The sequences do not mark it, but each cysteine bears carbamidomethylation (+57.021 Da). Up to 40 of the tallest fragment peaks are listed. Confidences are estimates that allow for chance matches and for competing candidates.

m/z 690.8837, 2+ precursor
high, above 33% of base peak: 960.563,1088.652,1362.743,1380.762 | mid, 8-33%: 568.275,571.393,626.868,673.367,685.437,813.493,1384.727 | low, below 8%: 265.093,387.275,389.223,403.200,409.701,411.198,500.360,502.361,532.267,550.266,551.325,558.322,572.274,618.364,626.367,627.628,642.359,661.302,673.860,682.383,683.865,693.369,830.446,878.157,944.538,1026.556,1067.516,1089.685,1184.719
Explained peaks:
387.275	y3 +LVR
500.360	y4 +L
571.393	y5 +A
685.437	y6 +N
813.493	y7 +Q
960.563	y8 +F
1088.652	y9 +K
626.367	y10++ +Y
568.275	b4
403.200	b3-H2O
550.266	b4-H2O
682.383	p-NH3++
1380.762	p
Peptide: EYKFQNALLVR
Match probability: 99%
PTMs: none; Molecular formula: C64H101N17O17; Precursor error: -2.4 ppm; Share of listed intensity explained: 59%; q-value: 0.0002; From protein: Albumin (ALB, P02768); Protein positions: 424-434; Observed mass: 1379.753 Da

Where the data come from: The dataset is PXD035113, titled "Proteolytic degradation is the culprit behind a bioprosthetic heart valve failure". Sample species: Homo sapiens. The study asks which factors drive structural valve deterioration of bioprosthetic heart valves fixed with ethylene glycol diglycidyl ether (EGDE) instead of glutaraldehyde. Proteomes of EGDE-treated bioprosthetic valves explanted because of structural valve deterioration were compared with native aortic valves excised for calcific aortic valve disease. Digestion was done with trypsin. These spectra were measured on maXis.